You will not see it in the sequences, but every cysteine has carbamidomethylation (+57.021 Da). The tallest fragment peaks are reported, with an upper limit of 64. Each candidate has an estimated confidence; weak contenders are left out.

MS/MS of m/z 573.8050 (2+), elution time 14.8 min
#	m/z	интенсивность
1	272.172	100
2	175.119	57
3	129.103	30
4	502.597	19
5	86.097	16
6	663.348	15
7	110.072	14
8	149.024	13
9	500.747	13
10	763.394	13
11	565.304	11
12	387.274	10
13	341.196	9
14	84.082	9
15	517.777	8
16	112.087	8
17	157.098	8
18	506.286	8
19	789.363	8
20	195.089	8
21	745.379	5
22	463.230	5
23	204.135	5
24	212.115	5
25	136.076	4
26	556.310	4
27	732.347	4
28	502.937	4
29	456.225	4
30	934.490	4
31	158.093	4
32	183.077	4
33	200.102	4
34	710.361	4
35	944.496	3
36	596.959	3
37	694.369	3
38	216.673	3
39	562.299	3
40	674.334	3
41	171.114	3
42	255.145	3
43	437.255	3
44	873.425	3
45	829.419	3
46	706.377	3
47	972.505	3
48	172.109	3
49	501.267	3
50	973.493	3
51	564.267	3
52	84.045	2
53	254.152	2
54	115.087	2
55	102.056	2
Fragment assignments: y1 = 175.119; y3 = 437.255; y5 = 663.348; b2 = 157.098; b7 = 710.361; b8 = 873.425; y1-17 = 158.093; y8-17 = 973.493; a2 = 129.103; imm(E-18) = 84.045; imm(E) = 102.056; imm(R-17) = 112.087; imm(Y) = 136.076
Proposed peptides:
#1 GVNGRPEYVR (high, 99%)
Modified residues: none
Formula: C49H79N17O15
Explained intensity: 29%
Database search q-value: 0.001
Protein: Aldo/keto reductase (FRAAL2328, Q0RNB2)
Organism: Frankia alni
Observed mass: 1145.595 Da

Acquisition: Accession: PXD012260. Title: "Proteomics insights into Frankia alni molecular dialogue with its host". Sample source (organism): Frankia alni ACN14a. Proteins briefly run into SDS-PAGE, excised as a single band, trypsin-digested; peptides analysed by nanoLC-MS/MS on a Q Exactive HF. Recorded for this sample: strain: ACN14a. Enzyme used for proteolysis: trypsin.